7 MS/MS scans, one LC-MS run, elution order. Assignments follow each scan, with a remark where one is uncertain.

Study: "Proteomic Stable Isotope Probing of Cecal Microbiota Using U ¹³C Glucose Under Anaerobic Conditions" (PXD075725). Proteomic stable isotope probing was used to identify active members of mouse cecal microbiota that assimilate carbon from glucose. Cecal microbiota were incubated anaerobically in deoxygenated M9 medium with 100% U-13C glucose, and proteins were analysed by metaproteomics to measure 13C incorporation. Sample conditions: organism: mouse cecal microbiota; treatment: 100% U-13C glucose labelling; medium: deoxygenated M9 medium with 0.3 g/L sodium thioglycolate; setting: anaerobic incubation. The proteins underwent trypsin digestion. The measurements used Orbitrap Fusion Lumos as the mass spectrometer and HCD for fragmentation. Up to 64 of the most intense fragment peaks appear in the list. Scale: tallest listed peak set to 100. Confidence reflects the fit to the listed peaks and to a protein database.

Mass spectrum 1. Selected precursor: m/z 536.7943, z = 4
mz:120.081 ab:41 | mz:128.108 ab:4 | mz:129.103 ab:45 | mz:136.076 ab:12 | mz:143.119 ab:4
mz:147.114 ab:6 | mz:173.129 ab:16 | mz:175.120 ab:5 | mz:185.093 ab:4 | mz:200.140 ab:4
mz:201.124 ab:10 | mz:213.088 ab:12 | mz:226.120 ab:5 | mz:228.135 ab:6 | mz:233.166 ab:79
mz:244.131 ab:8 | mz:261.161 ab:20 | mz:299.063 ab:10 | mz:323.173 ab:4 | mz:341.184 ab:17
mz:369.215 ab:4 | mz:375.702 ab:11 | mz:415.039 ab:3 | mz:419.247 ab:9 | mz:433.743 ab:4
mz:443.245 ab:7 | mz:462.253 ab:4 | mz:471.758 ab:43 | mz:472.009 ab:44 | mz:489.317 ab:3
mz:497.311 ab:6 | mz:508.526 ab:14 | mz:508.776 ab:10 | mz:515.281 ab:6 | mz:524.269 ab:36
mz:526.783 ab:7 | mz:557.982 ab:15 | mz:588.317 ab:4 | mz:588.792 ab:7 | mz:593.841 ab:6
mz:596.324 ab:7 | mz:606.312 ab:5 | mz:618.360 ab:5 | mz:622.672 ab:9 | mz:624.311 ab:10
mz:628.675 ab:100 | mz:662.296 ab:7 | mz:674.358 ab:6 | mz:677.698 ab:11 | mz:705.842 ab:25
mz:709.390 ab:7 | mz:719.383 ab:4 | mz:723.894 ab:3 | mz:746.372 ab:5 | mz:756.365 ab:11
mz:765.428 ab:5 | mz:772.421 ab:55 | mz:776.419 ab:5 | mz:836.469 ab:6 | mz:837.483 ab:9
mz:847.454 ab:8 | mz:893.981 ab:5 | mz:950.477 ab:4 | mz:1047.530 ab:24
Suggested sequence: IFPDKPVTAKPAETR(me)MGSGK
Confidence: tentative, 55%
Other contenders: IFPDKPVTAKPAE(me)TRMGSGK [speculative, 20%]
These differ only in where the modification sits.
Neutral mass: 2143.148 Da
Matched peaks (best match): 147.114 -> y1 | 375.702 -> y7^2 | 950.477 -> y9 | 1047.530 -> y10 | 524.269 -> y10^2 | 588.317 -> y11^2 | 674.358 -> y13^2 | 723.894 -> y14^2 | 772.421 -> y15^2 | 515.281 -> y15^3 | 836.469 -> y16^2 | 557.982 -> y16^3 | 893.981 -> y17^2 | 596.324 -> y17^3 | 628.675 -> y18^3 | 471.758 -> y18^4 | 677.698 -> y19^3 | 508.526 -> y19^4 | 261.161 -> b2 | 129.103 -> y1-18 | 341.184 -> b6-17^2 | 233.166 -> a2 | 173.129 -> VT-28 internal | 185.093 -> PD-28 internal | 200.140 -> AK internal | 201.124 -> VT internal | 213.088 -> PD internal | 244.131 -> DK internal | 369.215 -> PVTA internal | 497.311 -> PVTAK internal | 120.081 -> F immonium | 472.009 -> y18^4+i | 508.776 -> y19^4+i

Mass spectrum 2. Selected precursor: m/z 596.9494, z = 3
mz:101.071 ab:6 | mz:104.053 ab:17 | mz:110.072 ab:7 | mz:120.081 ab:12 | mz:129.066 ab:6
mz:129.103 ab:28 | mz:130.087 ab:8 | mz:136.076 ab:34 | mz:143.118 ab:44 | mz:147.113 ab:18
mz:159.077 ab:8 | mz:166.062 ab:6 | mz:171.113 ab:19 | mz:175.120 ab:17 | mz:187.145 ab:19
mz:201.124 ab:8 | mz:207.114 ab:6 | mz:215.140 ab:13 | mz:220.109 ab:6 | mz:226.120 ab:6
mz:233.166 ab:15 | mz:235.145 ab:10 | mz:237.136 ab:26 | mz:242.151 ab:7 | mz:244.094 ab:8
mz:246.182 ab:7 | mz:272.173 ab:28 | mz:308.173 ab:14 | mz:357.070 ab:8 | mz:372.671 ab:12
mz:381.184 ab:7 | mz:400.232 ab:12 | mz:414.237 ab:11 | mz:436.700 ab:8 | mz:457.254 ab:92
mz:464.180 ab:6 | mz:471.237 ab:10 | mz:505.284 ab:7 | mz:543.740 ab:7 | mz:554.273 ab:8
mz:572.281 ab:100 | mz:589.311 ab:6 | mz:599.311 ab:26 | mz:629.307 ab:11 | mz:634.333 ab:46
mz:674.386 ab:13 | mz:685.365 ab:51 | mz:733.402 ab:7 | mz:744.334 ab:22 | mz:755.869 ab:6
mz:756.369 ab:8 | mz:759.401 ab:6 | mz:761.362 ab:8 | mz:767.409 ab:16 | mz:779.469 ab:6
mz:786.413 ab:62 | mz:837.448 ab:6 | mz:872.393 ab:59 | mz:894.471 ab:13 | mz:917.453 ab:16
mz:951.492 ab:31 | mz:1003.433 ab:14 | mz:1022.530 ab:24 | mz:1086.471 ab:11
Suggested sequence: VHAYTGDQMTLDGPQR
Confidence: firm, 99%
PTMs: none
Elemental formula: C75H117N23O26S
Neutral mass: 1787.826 Da
Residues the ladder does not order: V1-H2, L11-D12, P14-Q15
Matched peaks: 175.120 -> y1 | 400.232 -> y3 | 457.254 -> y4 | 685.365 -> y6 | 786.413 -> y7 | 917.453 -> y8 | 237.136 -> b2 | 308.173 -> b3 | 471.237 -> b4 | 572.281 -> b5 | 629.307 -> b6 | 744.334 -> b7 | 372.671 -> b7^2 | 872.393 -> b8 | 436.700 -> b8^2 | 1003.433 -> b9 | 554.273 -> b5-18 | 1086.471 -> b10-18 | 543.740 -> b10-18^2 | 159.077 -> TG internal | 187.145 -> TL-28 internal | 215.140 -> TL internal | 226.120 -> PQ internal | 244.094 -> DQ internal | 101.071 -> Q immonium | 104.053 -> M immonium | 110.072 -> H immonium | 136.076 -> Y immonium

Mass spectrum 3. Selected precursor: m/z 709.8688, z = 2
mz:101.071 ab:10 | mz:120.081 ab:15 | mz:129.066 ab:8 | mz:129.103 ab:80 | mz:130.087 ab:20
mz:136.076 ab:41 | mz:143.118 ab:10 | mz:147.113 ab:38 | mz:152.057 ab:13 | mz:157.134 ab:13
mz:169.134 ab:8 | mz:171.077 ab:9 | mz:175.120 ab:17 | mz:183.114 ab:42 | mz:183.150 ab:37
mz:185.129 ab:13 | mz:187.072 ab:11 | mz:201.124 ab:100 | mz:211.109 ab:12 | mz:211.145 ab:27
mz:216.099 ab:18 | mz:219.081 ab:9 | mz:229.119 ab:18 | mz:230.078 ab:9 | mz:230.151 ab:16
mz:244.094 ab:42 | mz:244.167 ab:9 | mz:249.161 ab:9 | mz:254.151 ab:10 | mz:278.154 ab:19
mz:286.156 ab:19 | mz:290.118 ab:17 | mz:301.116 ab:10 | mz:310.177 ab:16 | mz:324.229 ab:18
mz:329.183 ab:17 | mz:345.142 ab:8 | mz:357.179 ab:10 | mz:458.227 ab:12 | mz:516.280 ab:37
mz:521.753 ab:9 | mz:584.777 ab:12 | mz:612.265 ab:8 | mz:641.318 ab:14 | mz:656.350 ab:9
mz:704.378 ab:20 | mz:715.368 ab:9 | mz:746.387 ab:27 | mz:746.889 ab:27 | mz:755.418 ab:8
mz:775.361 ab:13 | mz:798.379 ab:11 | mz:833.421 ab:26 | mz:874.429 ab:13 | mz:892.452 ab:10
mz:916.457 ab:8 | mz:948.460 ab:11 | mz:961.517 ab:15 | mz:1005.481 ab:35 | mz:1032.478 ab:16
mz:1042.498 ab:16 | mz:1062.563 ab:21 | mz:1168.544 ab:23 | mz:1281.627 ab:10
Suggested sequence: none found
Neutral mass: 1417.723 Da

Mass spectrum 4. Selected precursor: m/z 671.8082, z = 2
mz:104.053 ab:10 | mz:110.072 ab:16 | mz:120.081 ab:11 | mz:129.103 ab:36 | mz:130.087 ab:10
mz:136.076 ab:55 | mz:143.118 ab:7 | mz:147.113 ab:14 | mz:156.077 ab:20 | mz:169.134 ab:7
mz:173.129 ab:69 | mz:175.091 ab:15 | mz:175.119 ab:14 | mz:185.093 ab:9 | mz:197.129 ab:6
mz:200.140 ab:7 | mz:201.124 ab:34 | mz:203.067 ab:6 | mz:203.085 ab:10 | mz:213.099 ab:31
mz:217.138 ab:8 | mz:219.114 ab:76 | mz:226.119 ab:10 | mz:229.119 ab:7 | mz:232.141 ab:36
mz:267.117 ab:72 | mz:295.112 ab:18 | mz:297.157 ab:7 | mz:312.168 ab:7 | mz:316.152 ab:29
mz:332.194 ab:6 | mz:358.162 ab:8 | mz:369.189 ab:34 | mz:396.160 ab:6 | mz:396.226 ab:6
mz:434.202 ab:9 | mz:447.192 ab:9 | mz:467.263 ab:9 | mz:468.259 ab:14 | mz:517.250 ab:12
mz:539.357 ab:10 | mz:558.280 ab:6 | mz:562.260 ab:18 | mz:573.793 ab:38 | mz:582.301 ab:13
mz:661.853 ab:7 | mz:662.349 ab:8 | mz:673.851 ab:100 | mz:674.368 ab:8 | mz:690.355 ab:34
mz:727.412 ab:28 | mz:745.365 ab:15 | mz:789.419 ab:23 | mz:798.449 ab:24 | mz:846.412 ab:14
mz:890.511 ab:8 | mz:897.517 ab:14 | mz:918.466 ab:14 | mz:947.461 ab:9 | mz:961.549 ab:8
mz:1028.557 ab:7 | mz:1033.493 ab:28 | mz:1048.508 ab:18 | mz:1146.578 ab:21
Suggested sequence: YMTTTYNVGVGH
Confidence: firm, 99%
PTMs: none
Elemental formula: C59H87N15O19S
Neutral mass: 1341.602 Da
Residues the ladder does not order: Y1-M2
Matched peaks: 156.077 -> y1 | 213.099 -> y2 | 312.168 -> y3 | 369.189 -> y4 | 468.259 -> y5 | 582.301 -> y6 | 745.365 -> y7 | 846.412 -> y8 | 947.461 -> y9 | 1048.508 -> y10 | 295.112 -> b2 | 396.160 -> b3 | 267.117 -> a2 | 434.202 -> YNVG internal | 104.053 -> M immonium | 110.072 -> H immonium | 136.076 -> Y immonium

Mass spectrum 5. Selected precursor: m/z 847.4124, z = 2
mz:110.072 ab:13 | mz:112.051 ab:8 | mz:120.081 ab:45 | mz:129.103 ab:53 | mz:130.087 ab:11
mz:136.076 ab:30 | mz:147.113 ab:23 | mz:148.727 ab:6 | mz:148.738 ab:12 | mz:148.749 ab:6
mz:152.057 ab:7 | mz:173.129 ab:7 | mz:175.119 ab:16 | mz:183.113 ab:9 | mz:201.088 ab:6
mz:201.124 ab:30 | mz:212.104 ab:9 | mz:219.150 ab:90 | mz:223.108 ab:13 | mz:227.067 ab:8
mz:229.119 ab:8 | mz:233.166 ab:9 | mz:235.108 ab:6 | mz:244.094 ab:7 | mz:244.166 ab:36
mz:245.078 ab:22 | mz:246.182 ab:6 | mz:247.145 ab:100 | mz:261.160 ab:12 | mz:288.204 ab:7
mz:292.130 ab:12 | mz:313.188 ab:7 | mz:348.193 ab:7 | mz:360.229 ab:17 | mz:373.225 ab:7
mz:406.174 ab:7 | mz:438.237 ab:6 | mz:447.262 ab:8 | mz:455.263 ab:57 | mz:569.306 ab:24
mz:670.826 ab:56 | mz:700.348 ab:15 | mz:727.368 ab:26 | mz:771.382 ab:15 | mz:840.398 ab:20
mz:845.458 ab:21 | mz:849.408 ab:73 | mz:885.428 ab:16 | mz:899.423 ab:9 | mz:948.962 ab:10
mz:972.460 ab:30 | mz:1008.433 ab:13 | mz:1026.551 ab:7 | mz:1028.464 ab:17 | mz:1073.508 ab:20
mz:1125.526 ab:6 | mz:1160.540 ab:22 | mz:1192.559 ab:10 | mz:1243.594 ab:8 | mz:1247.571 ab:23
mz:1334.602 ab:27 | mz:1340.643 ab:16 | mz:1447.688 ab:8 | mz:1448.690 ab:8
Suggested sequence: VFLSSSTSNAMNPNPK
Confidence: firm, 99%
PTMs: none
Elemental formula: C72H116N20O25S
Neutral mass: 1692.810 Da
Residues the ladder does not order: V1-F2, P13-N14
Matched peaks: 147.113 -> y1 | 244.166 -> y2 | 455.263 -> y4 | 569.306 -> y5 | 700.348 -> y6 | 771.382 -> y7 | 885.428 -> y8 | 972.460 -> y9 | 1073.508 -> y10 | 1160.540 -> y11 | 1247.571 -> y12 | 1334.602 -> y13 | 1447.688 -> y14 | 247.145 -> b2 | 360.229 -> b3 | 447.262 -> b4 | 1125.526 -> b11 | 129.103 -> y1-18 | 130.087 -> y1-17 | 438.237 -> y4-17 | 219.150 -> a2 | 173.129 -> LS-28 internal | 183.113 -> LS-18 internal | 201.124 -> LS internal | 212.104 -> NP internal | 233.166 -> FL-28 internal | 261.160 -> FL internal | 348.193 -> FLS internal | 120.081 -> F immonium | 1448.690 -> y14+i

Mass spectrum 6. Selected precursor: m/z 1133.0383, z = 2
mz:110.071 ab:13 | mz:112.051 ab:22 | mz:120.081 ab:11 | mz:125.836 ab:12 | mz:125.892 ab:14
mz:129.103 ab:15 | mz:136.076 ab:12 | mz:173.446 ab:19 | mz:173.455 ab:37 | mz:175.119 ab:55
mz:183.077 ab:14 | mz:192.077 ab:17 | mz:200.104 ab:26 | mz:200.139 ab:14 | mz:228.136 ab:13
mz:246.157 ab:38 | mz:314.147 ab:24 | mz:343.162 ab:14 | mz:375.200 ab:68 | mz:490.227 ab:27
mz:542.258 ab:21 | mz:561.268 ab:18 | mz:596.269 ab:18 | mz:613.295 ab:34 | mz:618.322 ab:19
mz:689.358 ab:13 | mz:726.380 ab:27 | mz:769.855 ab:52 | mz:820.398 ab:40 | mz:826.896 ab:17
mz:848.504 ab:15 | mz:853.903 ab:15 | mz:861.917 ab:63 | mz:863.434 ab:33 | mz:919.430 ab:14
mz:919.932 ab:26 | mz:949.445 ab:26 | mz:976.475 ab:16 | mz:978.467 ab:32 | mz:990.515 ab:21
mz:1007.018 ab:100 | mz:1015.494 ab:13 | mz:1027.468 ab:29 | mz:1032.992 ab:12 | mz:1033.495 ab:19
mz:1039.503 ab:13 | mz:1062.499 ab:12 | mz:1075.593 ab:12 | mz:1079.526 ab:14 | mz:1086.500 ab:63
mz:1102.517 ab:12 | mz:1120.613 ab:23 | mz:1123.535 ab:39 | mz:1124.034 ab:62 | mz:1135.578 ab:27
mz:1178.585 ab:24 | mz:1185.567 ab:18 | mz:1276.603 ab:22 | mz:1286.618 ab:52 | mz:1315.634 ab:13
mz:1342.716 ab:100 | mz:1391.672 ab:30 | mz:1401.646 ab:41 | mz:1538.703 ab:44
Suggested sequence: AQNLDAIHDTVHEMAKDEAR picked at isotope +1
Confidence: firm, 99%
PTMs: none
Elemental formula: C93H150N30O34S
Neutral mass: 2264.062 Da (M+1 peak)
Residues the ladder does not order: A1-Q2
Matched peaks: 175.119 -> y1 | 246.157 -> y2 | 375.200 -> y3 | 490.227 -> y4 | 618.322 -> y5 | 689.358 -> y6 | 820.398 -> y7 | 949.445 -> y8 | 1086.500 -> y9 | 1185.567 -> y10 | 1286.618 -> y11 | 1401.646 -> y12 | 1538.703 -> y13 | 769.855 -> y13^2 | 861.917 -> y15^2 | 919.430 -> y16^2 | 1032.992 -> y18^2 | 200.104 -> b2 | 314.147 -> b3 | 542.258 -> b5 | 613.295 -> b6 | 726.380 -> b7 | 863.434 -> b8 | 978.467 -> b9 | 1178.585 -> b11 | 1315.634 -> b12 | 183.077 -> b2-17 | 596.269 -> b6-17 | 1123.535 -> p-18^2 | 1124.034 -> p-17^2 | 200.139 -> AK internal | 228.136 -> NL internal | 343.162 -> NLD internal | 110.071 -> H immonium | 919.932 -> y16^2+i | 1033.495 -> y18^2+i

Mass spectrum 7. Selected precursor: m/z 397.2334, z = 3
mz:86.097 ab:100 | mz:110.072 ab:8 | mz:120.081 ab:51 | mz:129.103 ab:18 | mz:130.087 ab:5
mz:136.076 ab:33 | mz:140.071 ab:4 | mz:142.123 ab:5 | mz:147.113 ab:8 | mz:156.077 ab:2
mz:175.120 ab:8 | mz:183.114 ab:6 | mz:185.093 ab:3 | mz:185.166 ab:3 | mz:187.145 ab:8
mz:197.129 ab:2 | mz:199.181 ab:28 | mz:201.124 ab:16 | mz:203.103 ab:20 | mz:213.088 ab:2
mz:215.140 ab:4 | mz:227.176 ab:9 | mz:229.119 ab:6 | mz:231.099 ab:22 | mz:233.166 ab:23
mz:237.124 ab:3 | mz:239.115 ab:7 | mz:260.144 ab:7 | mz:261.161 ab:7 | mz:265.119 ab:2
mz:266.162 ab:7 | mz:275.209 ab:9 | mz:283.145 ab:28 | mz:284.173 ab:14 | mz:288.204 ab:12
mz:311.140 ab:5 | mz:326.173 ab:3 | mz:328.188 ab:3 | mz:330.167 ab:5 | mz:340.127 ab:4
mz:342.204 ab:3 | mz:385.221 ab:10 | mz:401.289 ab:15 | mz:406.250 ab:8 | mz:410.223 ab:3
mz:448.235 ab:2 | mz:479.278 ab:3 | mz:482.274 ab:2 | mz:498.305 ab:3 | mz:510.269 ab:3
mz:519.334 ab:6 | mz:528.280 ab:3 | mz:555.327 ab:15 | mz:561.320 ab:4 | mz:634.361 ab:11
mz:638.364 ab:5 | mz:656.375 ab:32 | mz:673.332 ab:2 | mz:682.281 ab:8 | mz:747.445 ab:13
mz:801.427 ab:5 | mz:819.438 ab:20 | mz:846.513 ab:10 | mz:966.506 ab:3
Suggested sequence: unidentified
Neutral mass: 1188.678 Da